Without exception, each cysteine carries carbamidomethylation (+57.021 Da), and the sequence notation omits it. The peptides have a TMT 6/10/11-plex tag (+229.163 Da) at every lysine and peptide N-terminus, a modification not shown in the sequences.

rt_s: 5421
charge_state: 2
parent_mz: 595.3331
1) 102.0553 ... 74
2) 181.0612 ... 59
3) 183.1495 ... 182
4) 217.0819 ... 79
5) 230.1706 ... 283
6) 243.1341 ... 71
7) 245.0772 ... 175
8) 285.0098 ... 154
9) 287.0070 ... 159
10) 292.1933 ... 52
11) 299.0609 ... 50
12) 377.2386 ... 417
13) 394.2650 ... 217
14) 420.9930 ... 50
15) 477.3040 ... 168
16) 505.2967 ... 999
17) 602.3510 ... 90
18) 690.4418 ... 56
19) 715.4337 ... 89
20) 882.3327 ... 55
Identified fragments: 102.0553 -> immonium E | 217.0819 -> DE-CO internal | 230.1706 -> tag ion | 243.1341 -> y2-H2O | 245.0772 -> DE internal | 377.2386 -> b1 | 477.3040 -> a2 | 505.2967 -> b2 | 602.3510 -> b3 | 715.4337 -> b4
First choice: FQPIVDEL (98%)
PTMs: only the fixed ones; Molecular formula: C53[13C]4H89N10[15N]O16; Theoretical neutral mass: 1188.6593 Da; Bonds covered: 4 of 7; Measured neutral mass: 1188.652 Da; Cleavage: one end was not made by the enzyme

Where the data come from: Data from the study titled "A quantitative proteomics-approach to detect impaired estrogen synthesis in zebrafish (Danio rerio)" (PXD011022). The sample derives from Danio rerio. The sample: material: liver; time: 21 days exposure. enzyme=trypsin. MS used: Q Exactive.